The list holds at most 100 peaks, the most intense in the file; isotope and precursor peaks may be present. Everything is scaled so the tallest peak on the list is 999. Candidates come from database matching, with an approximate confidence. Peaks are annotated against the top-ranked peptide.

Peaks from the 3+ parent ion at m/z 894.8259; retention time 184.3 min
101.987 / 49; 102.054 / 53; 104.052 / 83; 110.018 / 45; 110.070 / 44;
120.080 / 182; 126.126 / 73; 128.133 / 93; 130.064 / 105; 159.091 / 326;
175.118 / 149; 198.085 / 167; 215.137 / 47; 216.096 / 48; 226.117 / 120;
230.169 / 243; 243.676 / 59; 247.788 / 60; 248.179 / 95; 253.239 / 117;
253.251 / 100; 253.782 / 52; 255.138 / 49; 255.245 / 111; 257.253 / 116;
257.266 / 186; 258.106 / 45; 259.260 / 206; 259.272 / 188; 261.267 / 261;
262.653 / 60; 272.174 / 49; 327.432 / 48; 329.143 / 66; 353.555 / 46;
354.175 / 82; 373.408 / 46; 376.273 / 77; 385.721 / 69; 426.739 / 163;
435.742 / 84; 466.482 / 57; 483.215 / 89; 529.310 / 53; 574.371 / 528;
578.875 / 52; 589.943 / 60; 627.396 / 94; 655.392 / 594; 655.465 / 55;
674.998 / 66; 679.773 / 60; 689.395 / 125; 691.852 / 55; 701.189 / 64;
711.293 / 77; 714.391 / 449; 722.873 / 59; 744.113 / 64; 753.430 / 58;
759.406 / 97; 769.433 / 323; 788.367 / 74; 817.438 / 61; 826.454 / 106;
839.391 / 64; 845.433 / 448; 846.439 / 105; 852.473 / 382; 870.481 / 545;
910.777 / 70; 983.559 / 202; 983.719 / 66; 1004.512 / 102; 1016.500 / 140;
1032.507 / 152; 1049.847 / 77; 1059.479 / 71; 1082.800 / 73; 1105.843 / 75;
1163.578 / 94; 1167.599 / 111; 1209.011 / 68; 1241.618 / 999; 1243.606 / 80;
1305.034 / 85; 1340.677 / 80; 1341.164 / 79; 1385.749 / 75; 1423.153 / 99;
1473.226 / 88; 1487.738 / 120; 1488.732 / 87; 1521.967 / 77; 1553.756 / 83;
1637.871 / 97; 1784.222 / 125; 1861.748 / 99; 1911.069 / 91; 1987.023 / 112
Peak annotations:
m/z 102.05: immonium E
m/z 120.08: immonium F
m/z 126.13: tag reporter
m/z 128.13: tag reporter
m/z 159.09: immonium W
m/z 175.12: y1
m/z 230.17: tag ion
m/z 329.14: internal-QEA
m/z 354.18: internal-PQQ
m/z 483.22: internal-PQQE
m/z 627.40: a5
m/z 655.39: b5
m/z 759.41: y6
m/z 769.43: b6
m/z 852.47: b7-H2O
m/z 870.48: b7
m/z 983.56: b8
m/z 1016.50: y8
m/z 1241.62: y10
m/z 1340.68: y11
m/z 1487.74: y12
m/z 1488.73: y12 M+1
Peptide call: (tmt)-GGTPINTIIVFVPQQEAWVVER (confidence 0.90)
PTMs: a TMT 6/10/11-plex tag on the N-terminus | Calculated monoisotopic mass: 2681.4744 Da | Precursor mass error: -6.9 ppm | Matched intensity: 39% | Bond coverage: 10 of 21 | Source protein: Stomatin-like 2-like protein (AM593_06195, A0A3L5TTK6) | Organism: Mytilus galloprovincialis

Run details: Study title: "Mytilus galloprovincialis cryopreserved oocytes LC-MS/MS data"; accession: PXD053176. Species sampled: Mytilus galloprovincialis. Recorded for this sample: material: oocytes; multiplexed conditions: seawater control, DMSO 1.5 M, ethylene glycol 1.5 M, each cryoprotectant with flash freezing or monitored slow freezing; fraction: 7. Protease for the digest: trypsin. Acquisition was done on LTQ Orbitrap Elite.